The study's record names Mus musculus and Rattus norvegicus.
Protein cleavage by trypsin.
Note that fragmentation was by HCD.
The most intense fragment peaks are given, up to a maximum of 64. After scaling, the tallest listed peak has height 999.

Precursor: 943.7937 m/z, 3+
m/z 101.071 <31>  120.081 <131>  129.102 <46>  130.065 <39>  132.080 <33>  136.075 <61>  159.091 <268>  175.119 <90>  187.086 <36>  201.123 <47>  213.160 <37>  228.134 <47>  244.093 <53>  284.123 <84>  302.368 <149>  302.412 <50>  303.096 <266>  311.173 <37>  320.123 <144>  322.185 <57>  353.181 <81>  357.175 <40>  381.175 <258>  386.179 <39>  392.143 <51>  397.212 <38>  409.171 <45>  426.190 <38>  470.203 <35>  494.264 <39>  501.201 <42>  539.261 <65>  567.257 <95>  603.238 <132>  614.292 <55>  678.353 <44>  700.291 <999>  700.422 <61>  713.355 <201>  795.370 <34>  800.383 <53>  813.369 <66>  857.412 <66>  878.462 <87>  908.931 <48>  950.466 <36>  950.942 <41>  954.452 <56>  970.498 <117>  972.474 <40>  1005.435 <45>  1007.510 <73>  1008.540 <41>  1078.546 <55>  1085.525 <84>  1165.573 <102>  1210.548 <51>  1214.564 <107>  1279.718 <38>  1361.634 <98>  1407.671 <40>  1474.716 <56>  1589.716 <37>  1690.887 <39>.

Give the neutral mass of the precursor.
The calculation (m/z − 1.00728) × 3 returns 2828.359 Da.

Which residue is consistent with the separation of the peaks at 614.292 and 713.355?
It works out to 99.063, which fits valine (V) (residue mass 99.068).

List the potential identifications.
DRNDLVSGIDEFLDQVTVLPPGEWD
Match probability: 0.99
Not ruled out: none in contention

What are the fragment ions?
y2+: 320.123
y5+: 603.238
y6+: 700.291
y7+: 813.369
b3+: 386.179
b4+: 501.201
b5+: 614.292
b6+: 713.355
b6++: 357.175
b7+: 800.383
b8+: 857.412
b9+: 970.498
b10+: 1085.525
b11+: 1214.564
b12+: 1361.634
b13+: 1474.716
b14+: 1589.716
b14++: 795.370
b16++: 908.931
b17-H2O++: 950.466
b17-NH3++: 950.942
int. VT: 201.123
int. LV: 213.160
int. QV: 228.134
int. DQ: 244.093
int. PGE: 284.123
int. PPGE: 381.175
int. DEF: 392.143
int. PGEW: 470.203
int. PPGEW: 567.257
imm. Q: 101.071
imm. F: 120.081
imm. W: 159.091

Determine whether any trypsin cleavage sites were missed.
No cut occurred after R2, so the count is 1.

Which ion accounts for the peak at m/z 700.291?
m/z 700.291, ion y6+, the last 6 residues (PPGEWD), charge 1+.